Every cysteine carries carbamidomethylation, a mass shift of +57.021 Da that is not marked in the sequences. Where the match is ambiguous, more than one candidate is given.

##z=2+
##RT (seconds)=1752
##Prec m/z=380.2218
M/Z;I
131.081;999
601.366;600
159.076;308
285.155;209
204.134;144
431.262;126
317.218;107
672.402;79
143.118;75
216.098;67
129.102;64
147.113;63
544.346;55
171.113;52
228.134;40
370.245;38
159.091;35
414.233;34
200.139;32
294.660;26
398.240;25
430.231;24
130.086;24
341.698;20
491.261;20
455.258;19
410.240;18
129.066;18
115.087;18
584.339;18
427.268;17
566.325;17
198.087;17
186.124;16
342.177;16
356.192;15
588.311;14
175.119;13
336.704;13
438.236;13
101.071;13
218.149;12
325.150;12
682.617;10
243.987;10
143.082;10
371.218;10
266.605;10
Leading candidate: SAGLNLGK
Conf.: 99%
Modified residues: none
Calculated monoisotopic mass: 758.4287 Da
Explained intensity: 90%
Bond coverage: 7 of 7
Precursor neutral mass: 758.429 Da
Peak identities: 101.071 (internal AG-CO); 129.066 (internal AG); 129.102 (y1-H2O); 130.086 (y1-NH3); 131.081 (a2); 143.118 (internal GL-CO); 147.113 (y1); 159.076 (b2); 171.113 (internal GL); 186.124 (y2-H2O); 198.087 (b3-H2O); 200.139 (internal LN-CO); 204.134 (y2); 216.098 (b3); 228.134 (internal LN); 285.155 (internal GLN); 317.218 (y3); 336.704 (y7 2+); 356.192 (internal AGLN); 371.218 (parent-H2O 2+); 398.240 (internal GLNL); 414.233 (y4-NH3); 431.262 (y4); 544.346 (y5); 584.339 (y6-NH3); 601.366 (y6); 672.402 (y7)

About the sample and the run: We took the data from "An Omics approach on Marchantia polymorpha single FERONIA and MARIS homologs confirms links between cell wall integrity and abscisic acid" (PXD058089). The sample comes from Marchantia polymorpha. The sample was digested using trypsin. For these measurements the instrument was Q Exactive Plus and fragmentation was done by HCD.